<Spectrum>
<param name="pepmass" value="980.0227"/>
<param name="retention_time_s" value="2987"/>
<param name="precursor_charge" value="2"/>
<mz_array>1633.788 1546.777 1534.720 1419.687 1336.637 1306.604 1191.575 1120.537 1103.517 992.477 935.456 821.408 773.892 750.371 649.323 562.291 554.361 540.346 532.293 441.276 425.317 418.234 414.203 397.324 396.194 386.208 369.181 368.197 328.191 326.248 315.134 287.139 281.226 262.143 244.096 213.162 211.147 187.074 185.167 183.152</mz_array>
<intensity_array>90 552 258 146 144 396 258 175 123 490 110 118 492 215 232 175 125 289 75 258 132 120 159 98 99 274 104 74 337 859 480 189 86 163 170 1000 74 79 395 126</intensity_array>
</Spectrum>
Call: VLLVDIDAQGNATSGSGVDK (99%)
Modified residues: none; Theoretical neutral mass: 1957.9956 Da; Precursor error: +18.0 ppm; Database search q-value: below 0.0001; Precursor neutral mass: 1958.031 Da; Residues the ladder does not order: V1-L2, G15-S16, G17-V18, D19-K20
What each peak is:
262.143: y2 +DK
418.234: y4 +GV
562.291: y6 +GS
649.323: y7 +S
750.371: y8 +T
821.408: y9 +A
935.456: y10 +N
992.477: y11 +G
1120.537: y12 +Q
1191.575: y13 +A
1306.604: y14 +D
1419.687: y15 +I
1534.720: y16 +D
1633.788: y17 +V
213.162: b2 +VL
326.248: b3 +L
425.317: b4 +V
540.346: b5 +D
1103.517: y12-NH3
185.167: a2
397.324: a4
287.139: internal NAT
328.191: internal LVD
441.276: internal LLVD
Another precursor seems to contribute: GEGAVPITNDTELMTHFK, 2+, precursor 980.49. Ions: b2 187.074, b3 244.096, b4 315.134, b5 414.203, y4 532.293, y11 1336.637, y13 1546.777

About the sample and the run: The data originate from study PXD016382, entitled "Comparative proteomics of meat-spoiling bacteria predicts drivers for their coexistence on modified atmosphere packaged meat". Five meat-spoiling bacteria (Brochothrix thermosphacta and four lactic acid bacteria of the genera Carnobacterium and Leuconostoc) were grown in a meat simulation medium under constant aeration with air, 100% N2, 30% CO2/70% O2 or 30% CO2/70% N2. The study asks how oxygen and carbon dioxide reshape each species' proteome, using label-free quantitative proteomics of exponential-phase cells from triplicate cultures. Recorded for this sample: material: bacterial cells; medium: meat simulation medium; time: exponential growth phase. The protein sample was treated with trypsin for digestion. The mass spectrometer used was Q Exactive HF-X, with HCD as the fragmentation method.